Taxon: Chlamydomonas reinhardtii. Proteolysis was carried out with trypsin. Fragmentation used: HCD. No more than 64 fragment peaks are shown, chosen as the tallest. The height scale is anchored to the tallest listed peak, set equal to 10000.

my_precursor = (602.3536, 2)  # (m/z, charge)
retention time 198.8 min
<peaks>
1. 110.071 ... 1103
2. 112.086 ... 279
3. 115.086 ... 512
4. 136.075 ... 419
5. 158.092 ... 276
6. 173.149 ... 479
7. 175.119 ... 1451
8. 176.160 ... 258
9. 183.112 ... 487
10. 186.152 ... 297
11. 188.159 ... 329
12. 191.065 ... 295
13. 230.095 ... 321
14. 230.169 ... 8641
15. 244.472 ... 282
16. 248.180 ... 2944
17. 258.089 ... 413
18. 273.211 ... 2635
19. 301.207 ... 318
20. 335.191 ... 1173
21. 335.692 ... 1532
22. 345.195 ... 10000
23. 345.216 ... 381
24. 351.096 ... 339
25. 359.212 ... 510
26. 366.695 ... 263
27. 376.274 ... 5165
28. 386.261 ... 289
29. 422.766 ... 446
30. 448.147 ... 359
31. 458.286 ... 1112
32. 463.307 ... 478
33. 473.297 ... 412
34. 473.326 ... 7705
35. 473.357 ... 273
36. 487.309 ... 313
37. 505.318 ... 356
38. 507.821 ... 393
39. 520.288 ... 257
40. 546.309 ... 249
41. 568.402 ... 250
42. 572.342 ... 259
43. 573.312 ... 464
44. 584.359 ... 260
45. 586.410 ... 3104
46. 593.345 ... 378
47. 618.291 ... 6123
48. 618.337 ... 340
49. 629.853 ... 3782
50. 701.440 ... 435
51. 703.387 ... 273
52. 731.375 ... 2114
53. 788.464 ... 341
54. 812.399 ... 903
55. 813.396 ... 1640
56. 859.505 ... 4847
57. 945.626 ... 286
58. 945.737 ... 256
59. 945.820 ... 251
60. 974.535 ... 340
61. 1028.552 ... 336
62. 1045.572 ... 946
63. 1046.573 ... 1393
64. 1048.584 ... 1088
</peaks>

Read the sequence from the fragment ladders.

From precursor m/z 602.3536 and charge 2+, the neutral mass comes to 1202.693 Da.

In the y series, reading runs from the C-terminus and begins at water plus a proton (19.018):
y1 376.274: +357.256 = K(+229.16)
y2 473.326: +97.052 = P
y3 586.410: +113.084 = L/I
y4 701.440: +115.030 = D
y5 788.464: +87.024 = S
y6 859.505: +71.041 = A
What remains between the final y ion and the whole peptide (MH+)? 344.19 = possibly D, after taking off the terminal +229.16

b ladder as read from the N-terminus, with a proton (1.007) as the base:
b1 345.195: +344.188 = possibly D, after taking off the terminal +229.16
b 618.291: +273.096 = a mass that would fit C(+57.02) + L/I, or S + W
b 731.375: +113.084 = L/I
Whole peptide (MH+, less water) minus the last b ion: 454.31 = a mass that would fit K(+229.16) + P

Reading, N- to C-terminus: (344.188 Da)ASDLPK[TMT6plex] (unresolved stretches are given as masses). I and L are not distinguished.

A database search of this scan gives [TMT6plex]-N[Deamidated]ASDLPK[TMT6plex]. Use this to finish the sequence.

344.188: [TMT6plex]-N[Deamidated], 344.190 by calculation
Peptide mass: 1202.691 Da (calculated).

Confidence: 0.99
Ions assigned:
376.274 y1
473.326 y2
586.410 y3
701.440 y4
788.464 y5
859.505 y6
345.195 b1
618.291 b4
731.375 b5
568.402 y3-18
593.345 precursor-18(2+)
230.169 whole tag